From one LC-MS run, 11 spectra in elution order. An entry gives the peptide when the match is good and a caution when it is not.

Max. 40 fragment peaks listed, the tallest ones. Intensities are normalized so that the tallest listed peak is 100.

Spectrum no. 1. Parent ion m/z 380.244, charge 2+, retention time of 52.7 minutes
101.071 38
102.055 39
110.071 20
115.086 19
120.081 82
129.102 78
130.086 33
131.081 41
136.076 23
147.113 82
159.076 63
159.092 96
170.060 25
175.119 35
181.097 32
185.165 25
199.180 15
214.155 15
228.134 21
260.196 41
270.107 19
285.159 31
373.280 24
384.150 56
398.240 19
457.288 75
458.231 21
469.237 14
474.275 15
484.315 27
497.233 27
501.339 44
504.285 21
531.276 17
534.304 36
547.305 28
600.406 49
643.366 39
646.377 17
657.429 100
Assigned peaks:
- y1+, 147.113
- y2+, 260.196
- y3+, 373.280
- y4+, 501.339
- y5+, 600.406
- y6+, 657.429
- b2+, 159.076
- y1-H2O+, 129.102
- y1-NH3+, 130.086
- y4-NH3+, 484.315
- a2+, 131.081
- int GVQI, 398.240
- imm(Q), 101.071
Proposed sequence: TGVQILK with an M+1 precursor
Confidence in the match: 99%
Modifications: none
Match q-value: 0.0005
Observed mass: 758.473 Da (M+1 peak)

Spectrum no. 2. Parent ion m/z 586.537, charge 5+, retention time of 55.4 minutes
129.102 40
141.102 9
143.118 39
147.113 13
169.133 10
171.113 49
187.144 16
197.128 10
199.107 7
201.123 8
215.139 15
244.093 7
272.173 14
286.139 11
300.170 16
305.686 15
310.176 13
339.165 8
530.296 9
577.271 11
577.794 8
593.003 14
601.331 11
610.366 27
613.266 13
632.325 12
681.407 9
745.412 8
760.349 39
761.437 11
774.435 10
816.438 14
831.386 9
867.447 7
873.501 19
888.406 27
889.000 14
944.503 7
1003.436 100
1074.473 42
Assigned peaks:
- y1+, 147.113
- y6+, 601.331
- y9+++, 310.176
- y15++, 761.437
- y18++, 889.000
- y18+++, 593.003
- b2+, 215.139
- y1-H2O+, 129.102
- y2-NH3+, 201.123
- b2-H2O+, 197.128
- a2+, 187.144
Proposed sequence: LTVVKPVSEPTPASPAKPVTQAKPASQAK with an M+1 precursor
Confidence in the match: 60%
Observed mass: 2927.649 Da (M+1 peak)

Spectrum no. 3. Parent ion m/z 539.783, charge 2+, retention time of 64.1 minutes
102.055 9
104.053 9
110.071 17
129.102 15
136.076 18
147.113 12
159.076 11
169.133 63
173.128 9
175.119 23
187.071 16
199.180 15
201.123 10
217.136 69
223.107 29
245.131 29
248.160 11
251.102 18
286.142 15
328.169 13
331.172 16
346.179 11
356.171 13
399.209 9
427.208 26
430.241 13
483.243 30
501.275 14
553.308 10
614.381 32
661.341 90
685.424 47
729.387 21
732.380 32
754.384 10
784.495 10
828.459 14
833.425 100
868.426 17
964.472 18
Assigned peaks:
- y1+, 175.119
- y5+, 661.341
- y5++, 331.172
- y6+, 732.380
- y7+, 833.425
- y8+, 964.472
- b2+, 245.131
- b3+, 346.179
- b3-H2O+, 328.169
- b4-H2O+, 399.209
- a2+, 217.136
- imm(M), 104.053
Proposed sequence: LMTAPNFQR with an M+1 precursor
Confidence in the match: 99%
Modifications: none
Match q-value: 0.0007
Observed mass: 1077.551 Da (M+1 peak)

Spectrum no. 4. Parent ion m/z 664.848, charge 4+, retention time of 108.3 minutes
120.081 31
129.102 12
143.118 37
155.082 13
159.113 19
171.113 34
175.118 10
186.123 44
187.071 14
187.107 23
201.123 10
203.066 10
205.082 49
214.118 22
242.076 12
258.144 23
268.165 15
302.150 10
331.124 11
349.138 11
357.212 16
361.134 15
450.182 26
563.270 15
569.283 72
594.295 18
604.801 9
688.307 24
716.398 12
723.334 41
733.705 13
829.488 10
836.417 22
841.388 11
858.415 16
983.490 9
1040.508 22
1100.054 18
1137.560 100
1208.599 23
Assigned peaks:
- y1+, 175.118
- y19++, 1100.054
- y19+++, 733.705
- b2+, 187.107
- b4+, 357.212
- b3-H2O+, 268.165
- a2+, 159.113
Proposed sequence: VSVAVPSWRPDVDGKADLVEEVMR with an M+2 precursor
Confidence in the match: 60%
Observed mass: 2655.363 Da (M+2 peak)

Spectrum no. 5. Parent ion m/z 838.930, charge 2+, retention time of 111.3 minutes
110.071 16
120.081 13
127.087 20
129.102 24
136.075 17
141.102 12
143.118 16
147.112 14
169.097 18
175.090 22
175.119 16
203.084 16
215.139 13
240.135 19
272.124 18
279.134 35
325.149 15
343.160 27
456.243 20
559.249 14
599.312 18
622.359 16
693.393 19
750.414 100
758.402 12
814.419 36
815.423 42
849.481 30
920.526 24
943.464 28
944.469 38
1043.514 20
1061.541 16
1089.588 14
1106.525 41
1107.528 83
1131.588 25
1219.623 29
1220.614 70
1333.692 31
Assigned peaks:
- y1+, 175.119
- y7+, 814.419
- y8+, 943.464
- y9+, 1106.525
- b3+, 272.124
- b4+, 343.160
- b5+, 456.243
- b4-H2O+, 325.149
- imm(Y), 136.075
- y7+ isotope, 815.423
- y8+ isotope, 944.469
- y9+ isotope, 1107.528
Proposed sequence: EAAALLYEGPWVAER with an M+2 precursor
Confidence in the match: 99%
Modifications: none
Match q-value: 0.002
Observed mass: 1675.845 Da (M+2 peak)

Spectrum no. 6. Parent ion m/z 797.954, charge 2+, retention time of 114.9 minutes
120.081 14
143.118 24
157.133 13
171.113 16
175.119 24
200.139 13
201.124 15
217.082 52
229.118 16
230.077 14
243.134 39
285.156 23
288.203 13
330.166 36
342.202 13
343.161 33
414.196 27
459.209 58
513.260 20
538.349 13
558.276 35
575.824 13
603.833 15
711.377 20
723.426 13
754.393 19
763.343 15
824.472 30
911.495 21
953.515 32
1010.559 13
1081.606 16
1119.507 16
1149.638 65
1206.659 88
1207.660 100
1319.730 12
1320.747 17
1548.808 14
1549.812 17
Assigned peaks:
- y1+, 175.119
- y6+, 711.377
- y7+, 824.472
- y8+, 911.495
- y9+, 1010.559
- y10+, 1081.606
Proposed sequence: QASLLAVSLPNPIDR with an M+1 precursor
Confidence in the match: 75%
Observed mass: 1593.893 Da (M+1 peak)

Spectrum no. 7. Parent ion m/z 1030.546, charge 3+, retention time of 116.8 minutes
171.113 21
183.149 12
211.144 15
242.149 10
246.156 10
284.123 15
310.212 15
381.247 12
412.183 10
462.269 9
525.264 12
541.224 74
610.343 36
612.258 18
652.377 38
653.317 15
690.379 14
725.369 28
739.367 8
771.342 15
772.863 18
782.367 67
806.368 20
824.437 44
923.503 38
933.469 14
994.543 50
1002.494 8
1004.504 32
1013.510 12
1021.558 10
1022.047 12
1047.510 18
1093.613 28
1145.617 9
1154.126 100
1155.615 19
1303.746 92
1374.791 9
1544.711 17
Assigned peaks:
- y2+, 246.156
- y6+, 610.343
- y7+, 725.369
- y8+, 824.437
- y9+, 923.503
- y10+, 994.543
- y11+, 1093.613
- y13+, 1303.746
- y13++, 652.377
- y14+, 1374.791
- y20++, 1021.558
- y23++, 1154.126
- b2+, 171.113
- b3+, 242.149
- b6+, 525.264
- b9+, 782.367
- b12+, 1047.510
- y23-NH3++, 1145.617
- int PI-CO, 183.149
- int PI, 211.144
- int PGE, 284.123
- int PVI, 310.212
- int APVI, 381.247
- int ENAP, 412.183
- int PPAPV, 462.269
- int PGEGAE, 541.224
Proposed sequence: VAAPGEGAEPPAPVIDENAPIVAVVDGGLHAR with an M+1 precursor
Confidence in the match: 90%
Modifications: none
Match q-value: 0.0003
Protein match: Peptidase S8/S53 domain-containing protein (pRL80013, Q1M9J3)
Observed mass: 3088.616 Da (M+1 peak)

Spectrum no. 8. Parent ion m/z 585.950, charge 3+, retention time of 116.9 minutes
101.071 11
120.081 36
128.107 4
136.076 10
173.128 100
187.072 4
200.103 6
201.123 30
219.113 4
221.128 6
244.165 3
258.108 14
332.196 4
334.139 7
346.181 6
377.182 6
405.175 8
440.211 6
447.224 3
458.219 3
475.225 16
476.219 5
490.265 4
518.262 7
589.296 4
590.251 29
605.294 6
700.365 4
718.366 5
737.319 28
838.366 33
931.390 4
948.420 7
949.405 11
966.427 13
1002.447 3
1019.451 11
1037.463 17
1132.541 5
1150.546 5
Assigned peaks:
- y3+, 346.181
- y4+, 475.225
- y5+, 590.251
- y6+, 737.319
- y7+, 838.366
- y8+, 966.427
- y9+, 1037.463
- y10+, 1150.546
- b2+, 201.123
- b5+, 458.219
- b6+, 605.294
- y8-H2O+, 948.420
- y8-NH3+, 949.405
- y9-H2O+, 1019.451
- y10-H2O+, 1132.541
- b5-H2O+, 440.211
- b7-H2O+, 700.365
- a2+, 173.128
- a3+, 244.165
- int AD, 187.072
- int AQ, 200.103
- int AF, 219.113
- int ADA, 258.108
- int AFL, 332.196
- int DAF, 334.139
- int QTF, 377.182
- int ADAF, 405.175
- int DAFL, 447.224
- imm(Q), 101.071
- imm(F), 120.081
Proposed sequence: SIADAFLAQTFDENGR with an M+1 precursor
Confidence in the match: 99%
Modifications: none
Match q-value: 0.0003
Observed mass: 1754.828 Da (M+1 peak)

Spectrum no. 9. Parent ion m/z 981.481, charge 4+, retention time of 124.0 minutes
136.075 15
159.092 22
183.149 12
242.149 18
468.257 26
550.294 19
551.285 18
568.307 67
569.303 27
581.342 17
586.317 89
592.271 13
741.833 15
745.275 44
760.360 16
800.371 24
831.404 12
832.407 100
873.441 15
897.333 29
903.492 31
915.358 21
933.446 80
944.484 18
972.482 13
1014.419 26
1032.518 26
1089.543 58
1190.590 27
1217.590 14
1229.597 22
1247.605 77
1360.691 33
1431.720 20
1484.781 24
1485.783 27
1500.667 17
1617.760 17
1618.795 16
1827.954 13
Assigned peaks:
- y8+, 832.407
- y9+, 933.446
- y10+, 1032.518
- y11+, 1089.543
- y12+, 1190.590
- y13+, 1247.605
- y14+, 1360.691
- y15+, 1431.720
- y18+, 1827.954
- b2+, 242.149
- b6+, 586.317
- b16+, 1617.760
- y13-H2O+, 1229.597
- b6-H2O+, 568.307
- b6-NH3+, 569.303
- b15-H2O+, 1500.667
- int PIWA, 468.257
- int PIWAI, 581.342
- imm(Y), 136.075
- imm(W), 159.092
Proposed sequence: QLSASVPDC(+57.02)ATAESTVIAYEPIWAIGTGVTPTSGDVEK with an M+2 precursor
Confidence in the match: 90%
Modifications: carbamidomethylation on C9
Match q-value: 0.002
Protein match: Triosephosphate isomerase (tpiA, Q1MGC2)
Observed mass: 3921.895 Da (M+2 peak)

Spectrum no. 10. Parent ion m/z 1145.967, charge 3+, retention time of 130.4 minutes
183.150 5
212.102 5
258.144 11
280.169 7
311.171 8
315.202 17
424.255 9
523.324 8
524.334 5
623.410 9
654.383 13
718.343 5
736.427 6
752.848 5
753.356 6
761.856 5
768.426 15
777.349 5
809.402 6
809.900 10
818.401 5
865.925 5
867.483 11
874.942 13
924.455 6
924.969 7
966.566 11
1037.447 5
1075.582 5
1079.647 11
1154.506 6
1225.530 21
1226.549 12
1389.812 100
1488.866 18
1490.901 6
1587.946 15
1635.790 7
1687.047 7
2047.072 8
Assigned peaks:
- y3+, 315.202
- y6+, 654.383
- y7+, 768.426
- y9+, 966.566
- y10+, 1079.647
- y13+, 1389.812
- y14+, 1488.866
- y15+, 1587.946
- b10+, 1154.506
- b11+, 1225.530
- b13++, 718.343
- b14++, 761.856
- b15+, 1635.790
- b15++, 818.401
- b16++, 874.942
- y14-NH3++, 736.427
- b14-H2O++, 752.848
- b15-H2O++, 809.402
- a3+, 258.144
- int PN, 212.102
- int VPN, 311.171
- int PNVL, 424.255
- int PNVLV, 523.324
- int PISLLV, 623.410
- b14-H2O++ isotope, 753.356
- b15-H2O++ isotope, 809.900
Proposed sequence: STPYDAEKDFAPISLLVVVPNVLVVNPELPAK with an M+1 precursor
Confidence in the match: 90%
Modifications: none
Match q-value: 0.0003
Observed mass: 3434.879 Da (M+1 peak)

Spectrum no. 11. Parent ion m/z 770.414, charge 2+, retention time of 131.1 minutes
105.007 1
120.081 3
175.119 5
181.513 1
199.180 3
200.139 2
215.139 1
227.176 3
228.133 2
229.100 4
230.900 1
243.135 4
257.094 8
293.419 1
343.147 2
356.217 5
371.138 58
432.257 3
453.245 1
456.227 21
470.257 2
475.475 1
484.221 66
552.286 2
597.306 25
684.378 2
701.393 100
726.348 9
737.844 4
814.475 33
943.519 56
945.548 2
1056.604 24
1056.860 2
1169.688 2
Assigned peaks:
- y1+, 175.119
- y4+, 432.257
- y7+, 701.393
- y8+, 814.475
- y9+, 943.519
- y10+, 1056.604
- y11+, 1169.688
- b2+, 257.094
- b3+, 371.138
- b4+, 484.221
- b5+, 597.306
- b6+, 726.348
- a2+, 229.100
- a3+, 343.147
- a4+, 456.227
- int LL-CO, 199.180
- int IN-CO, 200.139
- int LE-CO, 215.139
- int LL, 227.176
- int IN, 228.133
- int LE, 243.135
- int LLE, 356.217
- int NLLE, 470.257
Proposed sequence: C(+39.99)INLLEIPTAGSIR
Confidence in the match: 75%
Observed mass: 1538.813 Da

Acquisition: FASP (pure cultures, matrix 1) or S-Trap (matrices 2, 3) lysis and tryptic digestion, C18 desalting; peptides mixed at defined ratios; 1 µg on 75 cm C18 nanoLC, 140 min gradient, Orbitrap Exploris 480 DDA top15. The protease here was trypsin. The instrument was Orbitrap Exploris 480, and the fragmentation method was HCD.